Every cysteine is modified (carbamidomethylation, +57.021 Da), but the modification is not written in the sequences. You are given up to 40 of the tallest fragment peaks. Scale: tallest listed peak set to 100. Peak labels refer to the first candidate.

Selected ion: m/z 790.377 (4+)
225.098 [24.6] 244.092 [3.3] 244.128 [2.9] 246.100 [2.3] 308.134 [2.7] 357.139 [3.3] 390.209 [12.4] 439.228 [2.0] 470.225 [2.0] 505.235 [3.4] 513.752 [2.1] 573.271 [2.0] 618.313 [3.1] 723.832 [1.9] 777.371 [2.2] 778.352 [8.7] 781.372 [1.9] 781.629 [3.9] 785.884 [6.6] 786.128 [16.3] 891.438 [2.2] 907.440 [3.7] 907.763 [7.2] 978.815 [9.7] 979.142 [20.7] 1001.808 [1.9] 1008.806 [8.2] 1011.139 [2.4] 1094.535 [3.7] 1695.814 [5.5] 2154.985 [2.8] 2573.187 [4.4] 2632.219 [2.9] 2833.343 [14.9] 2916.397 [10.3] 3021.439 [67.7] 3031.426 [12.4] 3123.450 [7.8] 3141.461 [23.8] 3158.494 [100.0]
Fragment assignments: nothing assigned
Top candidate: no reliable match

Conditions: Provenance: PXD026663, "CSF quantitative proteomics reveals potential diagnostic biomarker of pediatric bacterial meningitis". Material from Homo sapiens was analysed. The sample: material: cerebrospinal fluid. Enzymatic digestion was performed using trypsin. Data were collected on Q Exactive. Note that fragments of known charge are reported as if singly charged.